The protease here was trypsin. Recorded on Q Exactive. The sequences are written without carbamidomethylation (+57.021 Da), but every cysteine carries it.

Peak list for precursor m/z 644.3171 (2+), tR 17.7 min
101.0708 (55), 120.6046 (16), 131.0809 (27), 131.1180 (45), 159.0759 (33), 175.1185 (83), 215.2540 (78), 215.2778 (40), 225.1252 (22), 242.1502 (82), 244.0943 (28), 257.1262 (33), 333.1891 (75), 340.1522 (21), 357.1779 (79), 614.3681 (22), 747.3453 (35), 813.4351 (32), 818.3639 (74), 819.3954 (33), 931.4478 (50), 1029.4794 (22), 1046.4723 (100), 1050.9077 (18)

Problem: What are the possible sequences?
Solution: {"LQDIANANDGTR": "very strong, 99%"}

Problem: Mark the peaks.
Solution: 1046.4723 y10, 175.1185 y1, 242.1502 b2, 357.1779 b3, 333.1891 y3, 818.3639 y8, 101.0708 imm Q, 931.4478 y9, 747.3453 y7, 257.1262 int ANA, 159.0759 int GT, 244.0943 int QD, 131.0809 int GT-CO, 1029.4794 y10-NH3, 225.1252 b2-NH3, 340.1522 b3-NH3

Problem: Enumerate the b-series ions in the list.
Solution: b2 and b3.

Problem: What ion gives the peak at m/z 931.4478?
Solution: Peak m/z 931.4478 -> y9: the last 9 residues (IANANDGTR), charge 1+.

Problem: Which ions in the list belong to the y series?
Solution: y1, y3, y7, y8, y9 and y10.

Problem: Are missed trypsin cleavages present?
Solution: There are none.